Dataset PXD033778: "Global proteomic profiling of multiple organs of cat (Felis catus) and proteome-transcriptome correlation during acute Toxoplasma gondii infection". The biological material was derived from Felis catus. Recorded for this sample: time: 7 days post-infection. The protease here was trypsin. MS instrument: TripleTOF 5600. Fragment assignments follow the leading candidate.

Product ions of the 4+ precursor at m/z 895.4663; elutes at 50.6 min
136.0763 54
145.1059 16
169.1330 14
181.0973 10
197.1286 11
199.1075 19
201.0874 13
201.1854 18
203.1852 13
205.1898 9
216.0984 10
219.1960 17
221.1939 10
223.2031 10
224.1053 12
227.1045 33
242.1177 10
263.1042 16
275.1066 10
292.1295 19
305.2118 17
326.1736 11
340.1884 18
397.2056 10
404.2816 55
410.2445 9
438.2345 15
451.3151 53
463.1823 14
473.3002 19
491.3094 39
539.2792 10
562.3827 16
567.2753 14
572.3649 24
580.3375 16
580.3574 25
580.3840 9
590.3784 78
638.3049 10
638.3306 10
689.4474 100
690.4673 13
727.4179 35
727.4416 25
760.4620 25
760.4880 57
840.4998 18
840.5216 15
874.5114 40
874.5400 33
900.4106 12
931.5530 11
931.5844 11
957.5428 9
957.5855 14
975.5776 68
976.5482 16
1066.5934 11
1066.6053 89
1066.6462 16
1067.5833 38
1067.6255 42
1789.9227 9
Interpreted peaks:
136.0763,Y immonium
169.1330,internal PV-CO
181.0973,internal TP-H2O
197.1286,internal PV
199.1075,internal TP
201.0874,internal EA
216.0984,internal NT
263.1042,internal FD
292.1295,internal YQ
305.2118,whole tag
340.1884,internal PEL
397.2056,internal PVEA
404.2816,b1
438.2345,internal PSGPV
451.3151,y1
463.1823,internal EAFD
473.3002,b2-H2O
491.3094,b2
562.3827,a3
567.2753,internal PSGPVE
572.3649,b3-H2O
580.3574,y2
590.3784,b3
689.4474,b4
727.4179,y3
760.4880,b5
840.5216,y4
874.5400,b6
957.5855,b7-H2O
975.5776,b7
1066.6053,y6
1789.9227,precursor++
Best candidate: [iTRAQ8plex]-VSVVANTPSGPVEAFDFAEYQPELFEK[iTRAQ8plex], 0.90
Chemical formula: C151[13C]14H248N36[15N]2O50
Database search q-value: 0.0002
Protein match: Collagen type VI alpha 3 chain (COL6A3, A0ABI7X184)
Position in protein: 1681-1707
Taxon: Felis catus